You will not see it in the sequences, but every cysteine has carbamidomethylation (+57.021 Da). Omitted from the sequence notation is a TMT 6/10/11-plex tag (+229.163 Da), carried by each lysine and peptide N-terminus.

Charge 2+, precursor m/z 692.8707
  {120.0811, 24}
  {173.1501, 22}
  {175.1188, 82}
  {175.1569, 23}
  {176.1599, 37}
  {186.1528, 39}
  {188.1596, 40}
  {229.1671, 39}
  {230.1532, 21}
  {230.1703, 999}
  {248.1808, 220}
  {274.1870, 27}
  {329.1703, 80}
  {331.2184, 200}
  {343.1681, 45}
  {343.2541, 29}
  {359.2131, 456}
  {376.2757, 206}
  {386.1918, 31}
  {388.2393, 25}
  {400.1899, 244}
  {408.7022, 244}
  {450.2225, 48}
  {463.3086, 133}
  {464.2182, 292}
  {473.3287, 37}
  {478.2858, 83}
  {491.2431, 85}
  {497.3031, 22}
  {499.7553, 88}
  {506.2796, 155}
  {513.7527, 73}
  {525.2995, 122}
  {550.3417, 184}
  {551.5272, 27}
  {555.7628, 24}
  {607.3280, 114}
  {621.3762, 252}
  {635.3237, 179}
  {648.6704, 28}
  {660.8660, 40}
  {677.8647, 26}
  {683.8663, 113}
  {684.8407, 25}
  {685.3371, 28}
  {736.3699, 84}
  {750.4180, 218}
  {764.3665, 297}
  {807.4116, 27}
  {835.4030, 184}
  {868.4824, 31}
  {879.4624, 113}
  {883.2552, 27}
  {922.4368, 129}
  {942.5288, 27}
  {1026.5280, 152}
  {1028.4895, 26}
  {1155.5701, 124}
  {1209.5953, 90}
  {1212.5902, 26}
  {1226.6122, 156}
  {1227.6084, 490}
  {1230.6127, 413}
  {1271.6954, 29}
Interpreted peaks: 376.2757 y1 | 463.3086 y2 | 550.3417 y3 | 621.3762 y4 | 750.4180 y5 | 879.4624 y6 | 1026.5280 y7 | 359.2131 b1 | 506.2796 b2 | 635.3237 b3 | 764.3665 b4 | 835.4030 b5 | 922.4368 b6 | 331.2184 a1 | 478.2858 a2 | 607.3280 a3 | 736.3699 a4 | 807.4116 a5 | 683.8663 p-H2O²⁺ | 120.0811 imm. F | 230.1703 cleaved tag
First choice: EFEEASSK
Match probability: 0.99
Alternative assignments: none found
Elemental formula: C55[13C]8H99N11[15N]2O21 | Source protein: Regulation of nuclear pre-mRNA domain-containing protein 2 (RPRD2, Q5VT52) | Location: 242-249

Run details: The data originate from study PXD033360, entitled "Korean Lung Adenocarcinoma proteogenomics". Origin (species): Homo sapiens. Sample details: material: lung tissue; clinical group: never-smoker lung adenocarcinoma without EGFR or ALK alteration; extract: tryptic peptides, high-pH reversed-phase fraction, global proteome; fraction: 17. Protease used: trypsin. Tandem mass spectra were obtained on Q Exactive by means of HCD fragmentation.